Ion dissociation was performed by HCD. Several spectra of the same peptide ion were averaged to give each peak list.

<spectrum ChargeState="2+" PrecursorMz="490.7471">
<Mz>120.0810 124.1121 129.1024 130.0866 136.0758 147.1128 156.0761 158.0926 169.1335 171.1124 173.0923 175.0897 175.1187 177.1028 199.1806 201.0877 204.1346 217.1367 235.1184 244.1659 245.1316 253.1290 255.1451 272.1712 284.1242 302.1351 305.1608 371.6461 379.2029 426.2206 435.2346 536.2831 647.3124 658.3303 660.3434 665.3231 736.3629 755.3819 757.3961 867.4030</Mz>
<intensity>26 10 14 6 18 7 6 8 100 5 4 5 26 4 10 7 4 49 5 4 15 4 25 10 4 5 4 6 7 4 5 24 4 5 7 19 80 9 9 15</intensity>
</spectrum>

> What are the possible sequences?
1. LMAETYPR: 0.99

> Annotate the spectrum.
imm Y	136.0758
y1-NH3	158.0926
AE-CO internal	173.0923
y1	175.1187
AE internal	201.0877
a2	217.1367
b2	245.1316
y2-NH3	255.1451
y2	272.1712
AET-H2O internal	284.1242
AET internal	302.1351
y3	435.2346
y4	536.2831
y5-H2O	647.3124
y5	665.3231
y6	736.3629
y7	867.4030

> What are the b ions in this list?
b2.

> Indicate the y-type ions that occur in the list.
y1, y2, y3, y4, y5, y6 and y7.